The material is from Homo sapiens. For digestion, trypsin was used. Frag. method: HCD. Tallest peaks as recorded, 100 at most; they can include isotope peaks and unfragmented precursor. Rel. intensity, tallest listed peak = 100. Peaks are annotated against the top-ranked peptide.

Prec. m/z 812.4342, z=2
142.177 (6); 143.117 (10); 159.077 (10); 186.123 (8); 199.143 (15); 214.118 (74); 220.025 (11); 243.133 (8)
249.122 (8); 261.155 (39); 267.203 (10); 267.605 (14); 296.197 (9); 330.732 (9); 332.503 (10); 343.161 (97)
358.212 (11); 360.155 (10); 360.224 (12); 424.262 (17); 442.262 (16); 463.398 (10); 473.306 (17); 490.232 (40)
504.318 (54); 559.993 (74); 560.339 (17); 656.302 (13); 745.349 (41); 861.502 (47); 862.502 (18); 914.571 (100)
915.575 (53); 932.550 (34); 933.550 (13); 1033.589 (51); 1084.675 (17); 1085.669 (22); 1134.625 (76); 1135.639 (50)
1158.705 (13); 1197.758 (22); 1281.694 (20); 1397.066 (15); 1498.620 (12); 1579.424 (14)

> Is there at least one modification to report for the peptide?
Yes. To be listed: carbamylation on the N-terminus.

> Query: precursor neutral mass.
1622.854 Da. Working: subtract the proton mass 1.00728 from the m/z, then multiply by 2.

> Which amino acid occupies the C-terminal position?
The residue is lysine (K).

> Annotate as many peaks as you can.
y(2) +NK 261.155 | y(3) +V 360.224 | y(4) +L 473.306 | y(5) +S 560.339 | y(8) +STL 861.502 | y(9) +A 932.550 | y(10) +T 1033.589 | y(11) +T 1134.625 | y(12) +F 1281.694 | b(2) +(+43.01)-GI 214.118 | b(3) +E 343.161 | b(4) +F 490.232 | b(7)-H2O 745.349 | a(2) 186.123 | internal AS 159.077 | internal IE 243.133 | internal FT 249.122 | y(8) 13C 862.502 | y(9) 13C 933.550

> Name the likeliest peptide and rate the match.
(+43.01)-GIEFTTASTLSLVNK (confidence 99%)